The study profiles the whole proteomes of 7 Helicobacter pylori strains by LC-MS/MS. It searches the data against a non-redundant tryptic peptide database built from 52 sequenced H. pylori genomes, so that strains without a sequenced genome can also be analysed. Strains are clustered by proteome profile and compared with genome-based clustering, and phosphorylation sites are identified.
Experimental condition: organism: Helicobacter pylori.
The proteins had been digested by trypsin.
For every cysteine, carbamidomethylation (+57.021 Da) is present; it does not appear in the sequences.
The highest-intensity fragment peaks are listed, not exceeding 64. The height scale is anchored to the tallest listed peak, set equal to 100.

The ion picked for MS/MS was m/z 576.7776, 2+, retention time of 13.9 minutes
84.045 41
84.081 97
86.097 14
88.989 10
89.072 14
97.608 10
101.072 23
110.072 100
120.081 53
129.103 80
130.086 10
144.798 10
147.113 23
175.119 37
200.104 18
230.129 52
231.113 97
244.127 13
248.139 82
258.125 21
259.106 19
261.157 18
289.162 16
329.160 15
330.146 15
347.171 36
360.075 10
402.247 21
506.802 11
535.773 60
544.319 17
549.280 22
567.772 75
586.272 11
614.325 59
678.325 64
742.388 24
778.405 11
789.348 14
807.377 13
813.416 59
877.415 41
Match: QFAQEM(+15.99)LNR [0.99]
Mods: oxidation on M6; Precursor error: +1.1 ppm; Cleavages seen: 7 of 8; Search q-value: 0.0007; Precursor neutral mass: 1151.541 Da; Residues the ladder does not order: Q1-F2
Peaks accounted for:
84.05 → E-H2O immonium
86.10 → L/I immonium
101.07 → a1+
120.08 → F immonium
175.12 → y1+
200.10 → AQ internal
248.14 → a2+
258.13 → b2-H2O+
259.11 → b2-NH3+
289.16 → y2+
329.16 → b3-H2O+
330.15 → b3-NH3+
347.17 → b3+
402.25 → y3+
549.28 → y4+
567.77 → p-H2O++
614.33 → y5-CH4SO+
678.33 → y5+
742.39 → y6-CH4SO+
789.35 → y6-NH3+
813.42 → y7-CH4SO+
877.42 → y7+